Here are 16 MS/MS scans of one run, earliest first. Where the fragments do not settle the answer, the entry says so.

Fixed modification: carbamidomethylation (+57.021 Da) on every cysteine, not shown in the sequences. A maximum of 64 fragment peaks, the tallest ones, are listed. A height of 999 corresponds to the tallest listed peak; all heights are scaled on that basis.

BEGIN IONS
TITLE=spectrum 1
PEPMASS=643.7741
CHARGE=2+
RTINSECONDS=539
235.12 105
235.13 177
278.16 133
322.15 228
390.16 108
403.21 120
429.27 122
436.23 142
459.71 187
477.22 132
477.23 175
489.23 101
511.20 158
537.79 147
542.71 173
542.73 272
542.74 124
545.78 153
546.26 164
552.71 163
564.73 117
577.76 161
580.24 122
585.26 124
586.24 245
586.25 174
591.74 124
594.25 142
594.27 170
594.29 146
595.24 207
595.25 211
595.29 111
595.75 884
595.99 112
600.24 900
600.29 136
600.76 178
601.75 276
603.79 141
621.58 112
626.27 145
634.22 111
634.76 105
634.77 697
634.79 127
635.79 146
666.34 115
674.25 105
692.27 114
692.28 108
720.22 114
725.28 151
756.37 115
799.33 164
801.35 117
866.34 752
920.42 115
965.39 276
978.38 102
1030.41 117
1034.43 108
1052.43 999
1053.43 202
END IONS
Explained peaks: 235.12 = b2 | 322.15 = b3 | 403.21 = b4-H2O | 586.24 = y11-H2O++ | 595.24 = y11++ | 595.29 = b6 | 634.77 = prec-H2O++ | 674.25 = y6-H2O | 692.27 = y6 | 866.34 = y8 | 965.39 = y9 | 1034.43 = y10-H2O | 1052.43 = y10
Likeliest peptide: PHSVSSAGSSY[Phospho]K, moderate

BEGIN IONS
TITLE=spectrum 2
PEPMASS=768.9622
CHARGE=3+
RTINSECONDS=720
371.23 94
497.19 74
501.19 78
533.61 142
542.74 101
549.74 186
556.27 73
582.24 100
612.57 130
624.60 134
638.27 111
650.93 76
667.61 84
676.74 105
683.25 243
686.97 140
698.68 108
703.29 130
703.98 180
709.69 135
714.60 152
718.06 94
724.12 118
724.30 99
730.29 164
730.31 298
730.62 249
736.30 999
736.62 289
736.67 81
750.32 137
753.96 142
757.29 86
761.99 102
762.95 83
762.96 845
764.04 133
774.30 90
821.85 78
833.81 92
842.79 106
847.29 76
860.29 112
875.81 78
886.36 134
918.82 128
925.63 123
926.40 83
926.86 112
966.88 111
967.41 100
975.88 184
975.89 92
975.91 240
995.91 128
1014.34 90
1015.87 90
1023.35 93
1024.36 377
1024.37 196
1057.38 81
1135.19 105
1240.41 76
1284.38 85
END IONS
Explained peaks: 371.23 = y3-H2O | 556.27 = b5 | 582.24 = b11-H3PO4++ | 683.25 = y18+++ | 736.30 = prec-H3PO4+++ | 762.96 = prec-H2O+++ | 886.36 = y7 | 918.82 = y16++ | 926.86 = y17-H3PO4++ | 1014.34 = b18-H2O++ | 1023.35 = b18++ | 1024.37 = y18++
Likeliest peptide: EKPNSGGT[Phospho]KS[Phospho]DSAS[Phospho]DSQEIK, very low; or EKPNSGGT[Phospho]KS[Phospho]DSASDS[Phospho]QEIK, very low; or EKPNS[Phospho]GGTKS[Phospho]DSAS[Phospho]DSQEIK, very low; or EKPNSGGTKS[Phospho]DS[Phospho]AS[Phospho]DSQEIK, very low
The site of the modification is ambiguous.

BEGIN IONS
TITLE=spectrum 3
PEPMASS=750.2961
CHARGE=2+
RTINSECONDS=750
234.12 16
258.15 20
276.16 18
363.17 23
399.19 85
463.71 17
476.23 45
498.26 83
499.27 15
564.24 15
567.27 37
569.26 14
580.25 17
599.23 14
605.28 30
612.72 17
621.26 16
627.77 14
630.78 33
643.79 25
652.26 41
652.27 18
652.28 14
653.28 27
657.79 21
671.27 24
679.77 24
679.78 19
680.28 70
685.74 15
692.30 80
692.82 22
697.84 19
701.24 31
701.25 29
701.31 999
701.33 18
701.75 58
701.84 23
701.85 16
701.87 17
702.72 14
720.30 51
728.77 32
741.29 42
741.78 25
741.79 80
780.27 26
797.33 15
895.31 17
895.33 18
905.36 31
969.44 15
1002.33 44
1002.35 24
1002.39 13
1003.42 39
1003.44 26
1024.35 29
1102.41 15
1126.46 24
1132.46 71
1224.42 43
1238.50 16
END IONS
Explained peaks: 399.19 = y7-H3PO4++ | 463.71 = y8-H3PO4++ | 895.33 = y7 | 1002.35 = b9 | 1238.50 = y10
Likeliest peptide: ASTDVEMT[Phospho]SSAYR with an M+2 precursor, very low; or ASTDVEMTS[Phospho]SAYR with an M+2 precursor, very low; or ASTDVEMTSS[Phospho]AYR with an M+2 precursor, very low
The site of the modification is ambiguous.

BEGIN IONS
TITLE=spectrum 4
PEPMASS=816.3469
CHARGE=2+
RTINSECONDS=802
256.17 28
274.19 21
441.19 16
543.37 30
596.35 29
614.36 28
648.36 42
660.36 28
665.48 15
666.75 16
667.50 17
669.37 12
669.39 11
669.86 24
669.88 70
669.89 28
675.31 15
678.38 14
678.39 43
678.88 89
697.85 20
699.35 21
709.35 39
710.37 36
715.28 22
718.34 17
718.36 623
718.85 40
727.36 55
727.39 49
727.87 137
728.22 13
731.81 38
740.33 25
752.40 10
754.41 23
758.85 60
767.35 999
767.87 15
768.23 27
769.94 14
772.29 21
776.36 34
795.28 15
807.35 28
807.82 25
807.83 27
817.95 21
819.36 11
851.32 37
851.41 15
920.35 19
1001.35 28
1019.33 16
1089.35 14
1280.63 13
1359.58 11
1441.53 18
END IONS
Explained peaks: 274.19 = y2 | 441.19 = y3 | 596.35 = b6-H2O | 614.36 = b6 | 666.75 = y10++ | 767.35 = prec-H3PO4++ | 807.82 = prec-NH3++ | 851.32 = y6 | 920.35 = y7-H3PO4 | 1089.35 = y8 | 1359.58 = b12-H3PO4
Likeliest peptide: VTVSRAS[Phospho]S[Phospho]SRS[Phospho]VR, very low; or VTVSRAS[Phospho]SS[Phospho]RS[Phospho]VR, very low; or VTVSRAS[Phospho]S[Phospho]S[Phospho]RSVR, very low; or VTVSRASS[Phospho]S[Phospho]RS[Phospho]VR, very low
The site of the modification is ambiguous.

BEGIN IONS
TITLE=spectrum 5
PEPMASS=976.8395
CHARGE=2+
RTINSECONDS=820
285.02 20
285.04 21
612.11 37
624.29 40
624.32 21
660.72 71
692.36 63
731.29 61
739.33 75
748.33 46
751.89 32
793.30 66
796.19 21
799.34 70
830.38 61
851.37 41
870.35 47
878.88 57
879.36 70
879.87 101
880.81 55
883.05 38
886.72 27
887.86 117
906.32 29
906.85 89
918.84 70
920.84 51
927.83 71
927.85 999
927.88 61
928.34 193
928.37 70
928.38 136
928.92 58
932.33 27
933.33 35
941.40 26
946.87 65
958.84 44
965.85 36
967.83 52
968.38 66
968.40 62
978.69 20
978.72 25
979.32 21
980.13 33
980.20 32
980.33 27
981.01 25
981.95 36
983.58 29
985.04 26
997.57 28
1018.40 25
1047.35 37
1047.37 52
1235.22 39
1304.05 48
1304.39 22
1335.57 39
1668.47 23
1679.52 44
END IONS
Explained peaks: 624.29 = y5 | 739.33 = y6 | 906.32 = y7 | 927.85 = prec-H3PO4++ | 932.33 = b7 | 967.83 = prec-H2O++ | 1047.35 = b8 | 1668.47 = y13
Likeliest peptide: RKPS[Phospho]TS[Phospho]DDS[Phospho]DSNFEK, very low; or RKPST[Phospho]S[Phospho]DDS[Phospho]DSNFEK, very low; or RKPS[Phospho]T[Phospho]SDDS[Phospho]DSNFEK, very low
The site of the modification is ambiguous.

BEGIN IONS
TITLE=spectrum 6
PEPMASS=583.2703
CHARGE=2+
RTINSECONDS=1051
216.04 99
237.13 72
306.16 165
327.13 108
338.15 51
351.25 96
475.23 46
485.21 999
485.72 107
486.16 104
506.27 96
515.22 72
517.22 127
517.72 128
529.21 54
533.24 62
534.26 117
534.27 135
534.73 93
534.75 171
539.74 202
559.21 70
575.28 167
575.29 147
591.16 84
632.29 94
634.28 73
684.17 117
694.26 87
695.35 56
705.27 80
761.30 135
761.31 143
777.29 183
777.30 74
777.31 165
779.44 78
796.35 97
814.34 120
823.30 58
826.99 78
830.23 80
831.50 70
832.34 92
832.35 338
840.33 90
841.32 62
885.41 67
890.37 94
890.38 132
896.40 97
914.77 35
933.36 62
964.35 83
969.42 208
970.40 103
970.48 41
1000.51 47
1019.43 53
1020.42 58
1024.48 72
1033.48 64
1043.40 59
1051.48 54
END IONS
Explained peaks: 216.04 = Y(ph) immonium | 338.15 = internal HAE | 485.21 = y7++ | 486.16 = internal EY[Phospho]L | 534.26 = b5 | 534.27 = prec-H3PO4++ | 761.31 = y5 | 777.30 = b6 | 814.34 = y6-H2O | 832.35 = y6 | 890.38 = b7 | 969.42 = y7 | 1019.43 = b8
Likeliest peptide: PVHAEY[Phospho]LEK, very high
Elemental formula: C50H77N12O18P
Matched intensity: 35%
Bond coverage: 7 of 8

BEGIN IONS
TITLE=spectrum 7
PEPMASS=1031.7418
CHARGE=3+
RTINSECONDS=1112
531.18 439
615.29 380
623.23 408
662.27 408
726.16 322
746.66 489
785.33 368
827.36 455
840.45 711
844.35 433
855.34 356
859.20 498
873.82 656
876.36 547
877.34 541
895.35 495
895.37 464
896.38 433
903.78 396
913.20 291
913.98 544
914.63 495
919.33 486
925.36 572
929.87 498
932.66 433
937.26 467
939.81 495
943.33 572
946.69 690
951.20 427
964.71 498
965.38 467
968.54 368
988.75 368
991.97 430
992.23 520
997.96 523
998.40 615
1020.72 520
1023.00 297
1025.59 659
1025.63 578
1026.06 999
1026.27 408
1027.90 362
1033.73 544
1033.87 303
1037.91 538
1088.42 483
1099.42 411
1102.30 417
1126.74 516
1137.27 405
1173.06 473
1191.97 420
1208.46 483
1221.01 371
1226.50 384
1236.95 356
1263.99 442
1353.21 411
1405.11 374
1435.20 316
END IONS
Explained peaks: 623.23 = b7 | 877.34 = b11-H2O | 895.35 = b11 | 965.38 = b12-NH3 | 1099.42 = y23++ | 1191.97 = y26++ | 1226.50 = y27-H2O++ | 1263.99 = y28++
Likeliest peptide: SGGNSYGSGGASY[Phospho]NPGSHGGYGGGSGGGSSYQGK with an M+1 precursor, very low; or SGGNSYGSGGASYNPGSHGGY[Phospho]GGGSGGGSSYQGK with an M+1 precursor, very low; or SGGNSYGSGGASYNPGSHGGYGGGSGGGSSY[Phospho]QGK with an M+1 precursor, very low
The site of the modification is ambiguous.

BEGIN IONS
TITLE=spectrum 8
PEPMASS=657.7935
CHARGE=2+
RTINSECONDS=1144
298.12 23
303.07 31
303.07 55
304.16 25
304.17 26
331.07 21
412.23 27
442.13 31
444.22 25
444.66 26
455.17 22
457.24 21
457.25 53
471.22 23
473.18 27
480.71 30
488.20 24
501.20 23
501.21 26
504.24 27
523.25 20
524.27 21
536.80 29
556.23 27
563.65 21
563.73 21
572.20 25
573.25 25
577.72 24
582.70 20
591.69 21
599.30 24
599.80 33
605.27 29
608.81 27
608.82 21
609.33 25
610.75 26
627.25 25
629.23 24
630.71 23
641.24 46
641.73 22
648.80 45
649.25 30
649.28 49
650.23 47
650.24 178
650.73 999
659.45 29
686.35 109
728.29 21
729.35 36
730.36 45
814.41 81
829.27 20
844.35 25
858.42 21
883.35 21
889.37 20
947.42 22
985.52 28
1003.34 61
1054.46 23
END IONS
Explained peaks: 303.07 = a2 | 331.07 = b2 | 605.27 = y11-H2O++ | 608.81 = prec-H3PO4++ | 629.23 = b5 | 649.28 = prec-NH3++ | 686.35 = y7 | 814.41 = y8
Likeliest peptide: SY[Phospho]GLQTQAGGPR, low; or S[Phospho]YGLQTQAGGPR, very low
The site of the modification is ambiguous.

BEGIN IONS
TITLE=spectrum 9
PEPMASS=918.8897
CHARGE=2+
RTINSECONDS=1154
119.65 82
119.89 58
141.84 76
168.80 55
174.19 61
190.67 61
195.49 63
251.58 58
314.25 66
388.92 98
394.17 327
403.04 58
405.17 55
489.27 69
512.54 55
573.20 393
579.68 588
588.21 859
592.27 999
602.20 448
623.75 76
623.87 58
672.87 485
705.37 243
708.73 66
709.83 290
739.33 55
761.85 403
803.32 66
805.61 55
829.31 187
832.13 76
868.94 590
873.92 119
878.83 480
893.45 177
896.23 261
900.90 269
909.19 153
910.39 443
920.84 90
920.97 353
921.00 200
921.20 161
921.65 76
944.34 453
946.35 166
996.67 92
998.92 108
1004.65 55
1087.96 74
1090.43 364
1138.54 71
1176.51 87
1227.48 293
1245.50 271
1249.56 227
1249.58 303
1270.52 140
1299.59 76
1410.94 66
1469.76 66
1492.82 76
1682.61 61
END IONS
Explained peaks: 394.17 = y3 | 588.21 = b4 | 592.27 = y5 | 705.37 = y6 | 829.31 = b7 | 893.45 = y8 | 910.39 = prec-NH3++ | 944.34 = b8 | 1227.48 = b11-H2O | 1245.50 = b11 | 1249.56 = y12
Likeliest peptide: KTY[Phospho]DPSGDSTLPTCSK, moderate

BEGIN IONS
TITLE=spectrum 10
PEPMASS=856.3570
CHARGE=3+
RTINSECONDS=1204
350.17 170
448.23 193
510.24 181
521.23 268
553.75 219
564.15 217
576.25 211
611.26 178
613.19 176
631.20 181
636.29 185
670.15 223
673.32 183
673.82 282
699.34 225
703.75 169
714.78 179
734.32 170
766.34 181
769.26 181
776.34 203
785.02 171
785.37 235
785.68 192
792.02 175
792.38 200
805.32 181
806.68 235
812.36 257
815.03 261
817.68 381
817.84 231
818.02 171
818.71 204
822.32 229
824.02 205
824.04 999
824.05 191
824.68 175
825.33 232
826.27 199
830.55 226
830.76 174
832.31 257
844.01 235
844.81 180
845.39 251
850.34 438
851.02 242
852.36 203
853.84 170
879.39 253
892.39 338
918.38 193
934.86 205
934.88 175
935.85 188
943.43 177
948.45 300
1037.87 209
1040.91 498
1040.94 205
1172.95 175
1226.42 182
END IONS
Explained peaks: 776.34 = y15-H3PO4++ | 825.33 = y15++ | 850.34 = prec-NH3+++ | 853.84 = y16++ | 918.38 = y17++
Likeliest peptide: AADSQNSGEGNTGAAESSFS[Phospho]QEVSR with an M+1 precursor, very low; or AADSQNSGEGNTGAAESSFSQEVS[Phospho]R with an M+1 precursor, very low; or AADSQNSGEGNTGAAESS[Phospho]FSQEVSR with an M+1 precursor, very low; or AADSQNSGEGNTGAAES[Phospho]SFSQEVSR with an M+1 precursor, very low
The site of the modification is ambiguous.

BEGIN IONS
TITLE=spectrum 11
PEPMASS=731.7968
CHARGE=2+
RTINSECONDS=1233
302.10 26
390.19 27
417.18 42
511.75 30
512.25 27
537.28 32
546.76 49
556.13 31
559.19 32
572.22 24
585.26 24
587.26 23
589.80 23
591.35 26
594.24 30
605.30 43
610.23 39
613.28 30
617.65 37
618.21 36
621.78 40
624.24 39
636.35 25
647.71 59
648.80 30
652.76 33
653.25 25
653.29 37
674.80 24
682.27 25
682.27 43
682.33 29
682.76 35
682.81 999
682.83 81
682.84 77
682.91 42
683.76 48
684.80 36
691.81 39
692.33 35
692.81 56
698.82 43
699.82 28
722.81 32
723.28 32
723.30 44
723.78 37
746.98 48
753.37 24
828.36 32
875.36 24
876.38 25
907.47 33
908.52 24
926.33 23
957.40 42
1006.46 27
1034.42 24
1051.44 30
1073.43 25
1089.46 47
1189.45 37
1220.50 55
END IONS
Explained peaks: 390.19 = y3 | 511.75 = y8++ | 556.13 = b5 | 652.76 = y10++ | 682.81 = prec-H3PO4++ | 723.28 = prec-NH3++ | 723.78 = prec-NH3++ 13C | 907.47 = y7 | 926.33 = b8 | 1089.46 = b10-H3PO4
Likeliest peptide: SADS[Phospho]DRDVFNEK, very low; or S[Phospho]ADSDRDVFNEK, very low
The site of the modification is ambiguous.

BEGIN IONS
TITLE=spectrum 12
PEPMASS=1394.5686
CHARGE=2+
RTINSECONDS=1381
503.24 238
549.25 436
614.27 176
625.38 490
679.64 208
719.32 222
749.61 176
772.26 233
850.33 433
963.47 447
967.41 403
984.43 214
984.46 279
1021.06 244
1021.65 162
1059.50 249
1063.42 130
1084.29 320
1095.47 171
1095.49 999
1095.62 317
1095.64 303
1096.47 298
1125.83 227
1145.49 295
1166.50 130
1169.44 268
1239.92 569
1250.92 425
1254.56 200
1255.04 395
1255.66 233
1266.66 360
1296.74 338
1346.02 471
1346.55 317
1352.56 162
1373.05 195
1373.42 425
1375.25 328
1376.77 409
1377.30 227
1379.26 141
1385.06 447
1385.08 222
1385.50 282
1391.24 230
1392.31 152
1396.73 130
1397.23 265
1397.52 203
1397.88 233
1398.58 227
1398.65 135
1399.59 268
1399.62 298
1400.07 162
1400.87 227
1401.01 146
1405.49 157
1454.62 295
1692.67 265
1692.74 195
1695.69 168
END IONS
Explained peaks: 549.25 = b6 | 719.32 = b8-H2O | 967.41 = b10 | 1063.42 = y8 | 1095.47 = b11 | 1352.56 = b13 | 1385.06 = prec-H2O++ | 1692.67 = y14
Likeliest peptide: SSSSVTTSETQPCTPSSSDY[Phospho]SDLQR with an M+1 precursor, very low; or SSSSVTTSETQPCT[Phospho]PSSSDYSDLQR with an M+1 precursor, very low; or SSSSVTTSETQPCTPSSSDYS[Phospho]DLQR with an M+1 precursor, very low
The site of the modification is ambiguous.

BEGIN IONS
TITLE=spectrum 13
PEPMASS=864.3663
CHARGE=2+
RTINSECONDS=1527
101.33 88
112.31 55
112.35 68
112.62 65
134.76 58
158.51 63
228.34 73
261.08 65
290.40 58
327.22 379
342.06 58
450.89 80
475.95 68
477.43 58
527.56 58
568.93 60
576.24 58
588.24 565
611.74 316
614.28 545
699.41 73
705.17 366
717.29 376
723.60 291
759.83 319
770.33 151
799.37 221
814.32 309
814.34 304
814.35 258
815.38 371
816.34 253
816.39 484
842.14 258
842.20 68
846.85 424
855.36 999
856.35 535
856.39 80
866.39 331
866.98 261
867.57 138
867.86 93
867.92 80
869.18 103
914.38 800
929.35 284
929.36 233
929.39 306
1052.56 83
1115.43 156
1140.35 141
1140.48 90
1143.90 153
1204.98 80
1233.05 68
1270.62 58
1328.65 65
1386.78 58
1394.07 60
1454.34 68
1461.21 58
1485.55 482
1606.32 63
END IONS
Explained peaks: 588.24 = y4 | 717.29 = y5 | 799.37 = b6 | 814.34 = y6 | 815.38 = prec-H3PO4++ | 855.36 = prec-H2O++ | 914.38 = b7 | 929.36 = y7 | 1115.43 = y8 | 1140.48 = b9 | 1485.55 = y11-NH3
Likeliest peptide: PKEEEWDPEY[Phospho]TPK, very low

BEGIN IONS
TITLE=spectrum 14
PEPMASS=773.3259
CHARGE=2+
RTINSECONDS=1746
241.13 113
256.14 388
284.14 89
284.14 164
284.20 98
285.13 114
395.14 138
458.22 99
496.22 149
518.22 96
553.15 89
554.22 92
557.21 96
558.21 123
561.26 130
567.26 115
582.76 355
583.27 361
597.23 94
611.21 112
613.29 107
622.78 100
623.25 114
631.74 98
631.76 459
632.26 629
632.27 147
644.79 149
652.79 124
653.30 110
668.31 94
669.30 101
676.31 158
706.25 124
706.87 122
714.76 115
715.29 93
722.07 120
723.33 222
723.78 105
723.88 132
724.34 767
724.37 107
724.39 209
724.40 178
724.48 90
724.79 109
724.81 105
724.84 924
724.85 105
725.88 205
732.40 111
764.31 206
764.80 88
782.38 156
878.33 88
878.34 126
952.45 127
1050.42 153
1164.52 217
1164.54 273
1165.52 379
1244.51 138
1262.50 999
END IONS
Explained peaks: 256.14 = a2 | 284.14 = b2 | 284.14 = internal WP | 395.14 = y3-H2O | 496.22 = b4 | 557.21 = y5 | 567.26 = b5 | 582.76 = y12-H3PO4++ | 623.25 = y12-NH3++ | 631.76 = y12++ | 632.26 = y12++ 13C | 668.31 = b6 | 715.29 = y7 | 724.34 = prec-H3PO4++ | 724.79 = y13++ | 764.31 = prec-H2O++ | 764.80 = prec-NH3++ | 878.34 = y8 | 952.45 = y10-H3PO4 | 1050.42 = y10 | 1164.52 = y12-H3PO4 | 1244.51 = y12-H2O | 1262.50 = y12
Likeliest peptide: PWPDATYGTGSAS[Phospho]R, low; or PWPDATYGTGS[Phospho]ASR, low; or PWPDATYGT[Phospho]GSASR, very low
The site of the modification is ambiguous.
Protein's organism: Homo sapiens

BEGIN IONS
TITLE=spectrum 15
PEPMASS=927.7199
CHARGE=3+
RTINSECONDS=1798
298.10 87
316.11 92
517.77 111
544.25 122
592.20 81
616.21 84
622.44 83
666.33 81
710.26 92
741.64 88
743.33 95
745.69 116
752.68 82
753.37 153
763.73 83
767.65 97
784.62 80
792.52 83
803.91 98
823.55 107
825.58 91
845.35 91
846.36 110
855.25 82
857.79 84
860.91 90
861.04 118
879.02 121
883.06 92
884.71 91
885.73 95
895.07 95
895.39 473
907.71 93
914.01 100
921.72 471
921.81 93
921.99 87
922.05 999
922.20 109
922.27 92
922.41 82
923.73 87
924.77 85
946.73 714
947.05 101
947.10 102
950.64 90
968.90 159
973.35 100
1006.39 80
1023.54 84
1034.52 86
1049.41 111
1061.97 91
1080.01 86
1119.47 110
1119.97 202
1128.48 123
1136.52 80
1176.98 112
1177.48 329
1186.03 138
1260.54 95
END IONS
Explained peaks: 316.11 = b3 | 517.77 = y9++ | 666.33 = y5 | 753.37 = y6 | 845.35 = b8 | 846.36 = y23+++ | 895.07 = prec-H3PO4+++ | 921.72 = prec-H2O+++ | 922.05 = prec-NH3+++ | 968.90 = y17++ | 1034.52 = y9 | 1049.41 = b20-H2O++ | 1061.97 = y19++ | 1119.47 = y20++ | 1119.97 = y20++ 13C | 1176.98 = y21++ | 1260.54 = y23-NH3++
Likeliest peptide: EDALDDSVSSSS[Phospho]VHAS[Phospho]PLASS[Phospho]PVRK, very low; or EDALDDSVS[Phospho]SSSVHAS[Phospho]PLASS[Phospho]PVRK, very low; or EDALDDSVSSS[Phospho]SVHAS[Phospho]PLASS[Phospho]PVRK, very low; or EDALDDSVSS[Phospho]SSVHAS[Phospho]PLASS[Phospho]PVRK, very low
The site of the modification is ambiguous.

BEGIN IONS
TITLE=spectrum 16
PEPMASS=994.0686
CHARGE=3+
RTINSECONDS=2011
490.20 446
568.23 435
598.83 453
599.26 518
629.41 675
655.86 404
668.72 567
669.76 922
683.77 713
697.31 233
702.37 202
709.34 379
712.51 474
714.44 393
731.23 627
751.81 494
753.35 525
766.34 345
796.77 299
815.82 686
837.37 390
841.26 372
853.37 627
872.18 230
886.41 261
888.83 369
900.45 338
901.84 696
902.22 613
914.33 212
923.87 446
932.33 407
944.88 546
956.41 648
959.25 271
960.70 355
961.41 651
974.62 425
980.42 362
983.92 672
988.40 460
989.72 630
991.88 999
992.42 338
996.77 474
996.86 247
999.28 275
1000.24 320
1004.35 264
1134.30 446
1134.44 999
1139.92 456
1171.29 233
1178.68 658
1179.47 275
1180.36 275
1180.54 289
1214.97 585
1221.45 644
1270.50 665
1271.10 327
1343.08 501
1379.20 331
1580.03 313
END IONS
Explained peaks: no assignments
Likeliest peptide: no confident match

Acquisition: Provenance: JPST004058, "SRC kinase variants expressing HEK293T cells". Organism of origin: Homo sapiens. Sample details: strain: HEK293T; material: cell lysate; extract: TiO2 phosphopeptide enrichment. Protease for the digest: trypsin.